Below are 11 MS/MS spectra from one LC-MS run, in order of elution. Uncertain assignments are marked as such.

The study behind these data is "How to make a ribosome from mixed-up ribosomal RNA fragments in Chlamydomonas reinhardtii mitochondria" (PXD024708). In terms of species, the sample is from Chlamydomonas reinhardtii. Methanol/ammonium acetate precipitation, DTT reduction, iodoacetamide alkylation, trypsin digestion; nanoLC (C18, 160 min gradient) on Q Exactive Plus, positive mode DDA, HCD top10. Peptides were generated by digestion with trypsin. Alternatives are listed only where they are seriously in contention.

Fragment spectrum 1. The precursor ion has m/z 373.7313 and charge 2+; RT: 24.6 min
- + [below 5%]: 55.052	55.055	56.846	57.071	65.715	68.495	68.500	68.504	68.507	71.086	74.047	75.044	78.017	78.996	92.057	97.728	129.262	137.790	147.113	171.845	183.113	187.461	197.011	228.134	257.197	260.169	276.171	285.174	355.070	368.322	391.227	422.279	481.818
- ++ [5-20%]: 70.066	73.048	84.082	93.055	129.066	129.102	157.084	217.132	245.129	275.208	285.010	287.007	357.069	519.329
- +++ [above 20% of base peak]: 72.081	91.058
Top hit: AGVPFKK
Conf.: medium
Could also be: none found
Fragment assignments:
* 70.07 = imm(P)
* 72.08 = imm(V)
* 84.08 = imm(K-NH3)
* 129.07 = b2
* 129.10 = y1-H2O
* 147.11 = y1
* 217.13 = int. PF-CO
* 228.13 = b3
* 245.13 = int. PF
* 257.20 = y2-H2O
* 260.17 = y4^2+
* 275.21 = y2
* 276.17 = int. FK
* 422.28 = y3
* 519.33 = y4

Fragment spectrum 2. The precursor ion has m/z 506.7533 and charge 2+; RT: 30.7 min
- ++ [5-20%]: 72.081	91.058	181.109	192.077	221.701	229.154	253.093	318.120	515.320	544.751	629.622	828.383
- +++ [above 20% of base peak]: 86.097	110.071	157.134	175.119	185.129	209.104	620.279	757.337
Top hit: ALAHDGLC[Carbamidomethyl]R
Conf.: fairly high
Could also be: none found
Error: +0.0 ppm
Matched intensity: 87%
Backbone bonds with an ion: 4 of 8
Fragment assignments:
* 86.10 = imm(L/I)
* 110.07 = imm(H)
* 157.13 = a2
* 175.12 = y1
* 181.11 = int. AH-CO
* 185.13 = b2
* 209.10 = int. AH
* 253.09 = int. HD
* 318.12 = y2-NH3
* 620.28 = y5
* 757.34 = y6
* 828.38 = y7

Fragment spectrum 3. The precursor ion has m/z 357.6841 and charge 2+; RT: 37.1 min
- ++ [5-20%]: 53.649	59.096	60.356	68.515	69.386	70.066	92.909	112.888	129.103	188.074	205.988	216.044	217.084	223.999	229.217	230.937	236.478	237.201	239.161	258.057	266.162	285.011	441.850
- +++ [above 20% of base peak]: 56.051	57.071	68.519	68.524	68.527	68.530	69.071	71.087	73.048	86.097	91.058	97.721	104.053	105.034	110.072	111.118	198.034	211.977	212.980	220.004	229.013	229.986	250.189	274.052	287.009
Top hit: not identified

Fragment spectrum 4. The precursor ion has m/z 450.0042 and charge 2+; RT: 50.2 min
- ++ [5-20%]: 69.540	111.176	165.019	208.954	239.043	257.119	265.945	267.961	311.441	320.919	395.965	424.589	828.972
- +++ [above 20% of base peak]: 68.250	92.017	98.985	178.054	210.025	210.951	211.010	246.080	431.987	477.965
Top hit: unknown

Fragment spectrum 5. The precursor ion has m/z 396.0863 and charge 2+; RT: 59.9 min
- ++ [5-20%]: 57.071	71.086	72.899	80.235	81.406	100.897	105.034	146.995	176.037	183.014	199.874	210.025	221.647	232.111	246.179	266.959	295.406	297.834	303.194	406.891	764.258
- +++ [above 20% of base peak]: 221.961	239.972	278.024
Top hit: unknown

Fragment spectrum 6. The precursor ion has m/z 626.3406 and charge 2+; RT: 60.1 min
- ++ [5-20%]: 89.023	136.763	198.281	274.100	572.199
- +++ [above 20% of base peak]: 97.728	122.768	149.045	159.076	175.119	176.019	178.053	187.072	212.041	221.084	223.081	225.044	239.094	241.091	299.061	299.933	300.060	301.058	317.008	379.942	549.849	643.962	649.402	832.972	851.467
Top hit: none found

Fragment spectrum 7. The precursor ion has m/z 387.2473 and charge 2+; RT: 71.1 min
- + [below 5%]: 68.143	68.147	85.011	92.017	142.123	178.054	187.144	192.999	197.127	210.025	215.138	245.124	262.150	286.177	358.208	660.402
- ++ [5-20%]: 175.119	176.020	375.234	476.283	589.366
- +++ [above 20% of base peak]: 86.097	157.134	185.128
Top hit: LALTLSR
Conf.: fairly high
Could also be: none found
Error: -0.8 ppm
Matched intensity: 91%
Backbone bonds with an ion: 6 of 6
Fragment assignments:
* 86.10 = imm(L/I)
* 157.13 = a2
* 175.12 = y1
* 185.13 = b2
* 187.14 = int. LT-CO
* 197.13 = int. LT-H2O
* 215.14 = int. LT
* 245.12 = y2-NH3
* 262.15 = y2
* 286.18 = int. ALT
* 358.21 = y3-NH3
* 375.23 = y3
* 476.28 = y4
* 589.37 = y5
* 660.40 = y6

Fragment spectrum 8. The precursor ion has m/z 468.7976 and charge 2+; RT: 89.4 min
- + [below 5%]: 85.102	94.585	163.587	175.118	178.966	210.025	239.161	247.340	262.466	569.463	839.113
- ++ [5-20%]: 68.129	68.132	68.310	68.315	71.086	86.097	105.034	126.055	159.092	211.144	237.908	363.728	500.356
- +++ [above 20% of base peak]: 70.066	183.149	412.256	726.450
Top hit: LPPELVLR
Conf.: medium
Could also be: none found
Fragment assignments:
* 70.07 = imm(P)
* 86.10 = imm(L/I)
* 175.12 = y1
* 183.15 = a2
* 211.14 = b2
* 363.73 = y6^2+
* 412.26 = y7^2+
* 500.36 = y4
* 726.45 = y6

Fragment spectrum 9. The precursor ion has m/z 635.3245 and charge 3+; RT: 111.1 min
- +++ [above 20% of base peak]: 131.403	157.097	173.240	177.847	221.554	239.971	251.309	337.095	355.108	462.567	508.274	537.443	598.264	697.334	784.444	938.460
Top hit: GVLPAEYHVPAFDPTYK
Conf.: low
Could also be: none found
Fragment assignments:
* 157.10 = b2
* 508.27 = y4
* 598.26 = int. PAEYH
* 697.33 = int. PAEYHV
* 938.46 = y8

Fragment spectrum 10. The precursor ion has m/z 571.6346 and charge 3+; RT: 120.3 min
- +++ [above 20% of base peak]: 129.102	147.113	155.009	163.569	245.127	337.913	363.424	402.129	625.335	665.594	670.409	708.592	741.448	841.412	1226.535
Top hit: KVLSELAMSEPFSFK
Conf.: fairly high
Could also be: none found
Error: -2.1 ppm
Matched intensity: 61%
Backbone bonds with an ion: 5 of 14
Fragment assignments:
* 129.10 = y1-H2O
* 147.11 = y1
* 245.13 = int. PF
* 625.34 = y5
* 670.41 = b6
* 741.45 = b7
* 841.41 = y7

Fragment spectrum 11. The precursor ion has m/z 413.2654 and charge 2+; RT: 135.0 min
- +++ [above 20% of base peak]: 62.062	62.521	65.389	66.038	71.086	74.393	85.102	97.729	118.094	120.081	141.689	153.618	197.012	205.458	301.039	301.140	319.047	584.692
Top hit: unknown